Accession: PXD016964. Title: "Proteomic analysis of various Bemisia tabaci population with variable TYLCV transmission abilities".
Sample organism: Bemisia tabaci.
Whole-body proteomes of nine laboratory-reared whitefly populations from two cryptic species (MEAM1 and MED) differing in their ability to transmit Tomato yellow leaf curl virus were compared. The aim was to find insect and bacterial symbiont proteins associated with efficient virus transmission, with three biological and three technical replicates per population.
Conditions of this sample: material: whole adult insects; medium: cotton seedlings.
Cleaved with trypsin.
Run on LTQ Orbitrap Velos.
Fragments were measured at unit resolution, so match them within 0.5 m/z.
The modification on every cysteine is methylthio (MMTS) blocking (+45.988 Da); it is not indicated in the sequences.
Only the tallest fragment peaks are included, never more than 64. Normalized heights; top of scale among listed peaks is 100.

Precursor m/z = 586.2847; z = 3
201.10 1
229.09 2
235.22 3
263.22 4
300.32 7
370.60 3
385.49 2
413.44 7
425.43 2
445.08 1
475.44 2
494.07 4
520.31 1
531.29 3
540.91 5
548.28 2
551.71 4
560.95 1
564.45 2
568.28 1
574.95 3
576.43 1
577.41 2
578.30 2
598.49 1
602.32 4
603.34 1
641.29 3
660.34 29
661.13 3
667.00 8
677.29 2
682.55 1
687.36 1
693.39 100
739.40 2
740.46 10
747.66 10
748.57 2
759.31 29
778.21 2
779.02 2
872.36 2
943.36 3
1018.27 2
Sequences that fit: {"NYFHDMPLHAGIWR": "near certain"}
PTMs: none
Calculated mass: 1755.8304 Da
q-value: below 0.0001
Organism: Bemisia tabaci
Precursor neutral mass: 1755.832 Da
Fragment matches:
ion	m/z
y_12^3+	494.07
y_4	531.29
y_9^2+	540.91
b_9^2+	578.30
y_5	602.32
y_5 M+1	603.34
b_5-NH3	660.34
y_11^2+	667.00
y_12^2+	740.46